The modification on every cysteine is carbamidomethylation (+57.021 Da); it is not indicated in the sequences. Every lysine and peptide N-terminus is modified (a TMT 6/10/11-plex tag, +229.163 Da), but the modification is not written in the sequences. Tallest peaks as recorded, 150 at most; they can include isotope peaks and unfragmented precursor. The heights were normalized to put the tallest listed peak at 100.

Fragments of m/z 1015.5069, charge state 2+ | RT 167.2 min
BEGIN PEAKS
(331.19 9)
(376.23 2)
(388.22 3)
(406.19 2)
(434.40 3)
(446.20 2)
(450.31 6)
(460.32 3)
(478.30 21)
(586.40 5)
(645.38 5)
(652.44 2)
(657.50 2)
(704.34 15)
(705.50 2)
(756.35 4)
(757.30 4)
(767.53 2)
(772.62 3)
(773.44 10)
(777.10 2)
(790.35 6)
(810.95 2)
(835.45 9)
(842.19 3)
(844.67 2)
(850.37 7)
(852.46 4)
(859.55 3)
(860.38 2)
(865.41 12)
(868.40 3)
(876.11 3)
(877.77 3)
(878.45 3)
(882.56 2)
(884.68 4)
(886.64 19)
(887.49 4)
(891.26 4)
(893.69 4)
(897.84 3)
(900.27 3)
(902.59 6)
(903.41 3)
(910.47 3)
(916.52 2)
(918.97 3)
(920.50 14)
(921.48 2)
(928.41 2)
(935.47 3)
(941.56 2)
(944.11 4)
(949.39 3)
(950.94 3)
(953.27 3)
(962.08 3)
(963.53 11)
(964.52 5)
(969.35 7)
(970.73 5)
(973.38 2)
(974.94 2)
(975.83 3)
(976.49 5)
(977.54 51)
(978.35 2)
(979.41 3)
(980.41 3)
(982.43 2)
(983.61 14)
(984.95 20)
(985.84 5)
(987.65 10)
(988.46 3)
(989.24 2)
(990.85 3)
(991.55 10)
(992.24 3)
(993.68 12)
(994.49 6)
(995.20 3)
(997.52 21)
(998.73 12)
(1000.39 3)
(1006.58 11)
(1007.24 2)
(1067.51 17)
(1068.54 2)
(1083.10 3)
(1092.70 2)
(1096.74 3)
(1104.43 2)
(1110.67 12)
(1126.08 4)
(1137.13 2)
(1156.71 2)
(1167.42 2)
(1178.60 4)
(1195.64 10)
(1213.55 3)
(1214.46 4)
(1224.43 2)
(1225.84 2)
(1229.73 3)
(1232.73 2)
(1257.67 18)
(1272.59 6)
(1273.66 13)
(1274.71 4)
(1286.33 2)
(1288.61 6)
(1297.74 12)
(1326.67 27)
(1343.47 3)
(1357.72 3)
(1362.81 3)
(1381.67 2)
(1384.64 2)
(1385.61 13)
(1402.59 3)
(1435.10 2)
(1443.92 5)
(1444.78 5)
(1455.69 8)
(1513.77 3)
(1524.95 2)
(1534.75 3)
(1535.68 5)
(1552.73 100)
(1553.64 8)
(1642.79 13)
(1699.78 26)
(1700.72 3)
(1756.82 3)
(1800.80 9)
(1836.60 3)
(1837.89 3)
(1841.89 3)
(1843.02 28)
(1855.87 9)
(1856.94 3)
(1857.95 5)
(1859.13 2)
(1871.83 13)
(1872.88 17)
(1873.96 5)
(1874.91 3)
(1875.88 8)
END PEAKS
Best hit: TFPEMQFFQQENVR
Probability correct: 0.99
Runners-up: nothing close
PTMs: only the fixed ones; Precursor error: +3.1 ppm; Explained intensity: 42%; Bond coverage: 13 of 13; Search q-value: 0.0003; From protein: TBC1 domain family member 5 (TBC1D5, Q92609); Protein positions: 170-183; Taxon: Homo sapiens; Observed mass: 2028.999 Da; Stretches of unproven order: none
Fragment matches: b1 = 331.19; y3 = 388.22; a2 = 450.31; b2-H2O = 460.32; b2 = 478.30; y5 = 645.38; b4 = 704.34; b4 isotope = 705.50; y6-NH3 = 756.35; y6 = 773.44; b5 = 835.45; y7 = 920.50; y7 isotope = 921.48; a6 = 935.47; b6 = 963.53; b6 isotope = 964.52; parent-H2O(2+) = 1006.58; y8 = 1067.51; y8 isotope = 1068.54; b7 = 1110.67; y9-NH3 = 1178.60; y9 = 1195.64; b8 = 1257.67; y10 = 1326.67; a9 = 1357.72; b9 = 1385.61; y11 = 1455.69; b10 = 1513.77; y12-H2O = 1534.75; y12-NH3 = 1535.68; y12 = 1552.73; y12 isotope = 1553.64; b11 = 1642.79; y13 = 1699.78; y13 isotope = 1700.72; b12 = 1756.82; b13-H2O = 1837.89; b13 = 1855.87; b13 isotope = 1856.94

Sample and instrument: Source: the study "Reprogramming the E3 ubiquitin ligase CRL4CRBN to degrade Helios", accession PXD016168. The sample comes from Homo sapiens. Conditions of this sample: run type: fraction series; strain: Jurkat; material: cells; health: T-cell acute lymphoblastic leukemia cell line; time: 4 hours; tmt channels: vehicle (DMSO) x3, ALV1 1 µM, ALV2 1 µM; fraction: 7. The enzyme used for digestion was trypsin. These are CID spectra acquired on Orbitrap Fusion Lumos. Low-resolution MS/MS; allow 0.5 m/z on fragment masses.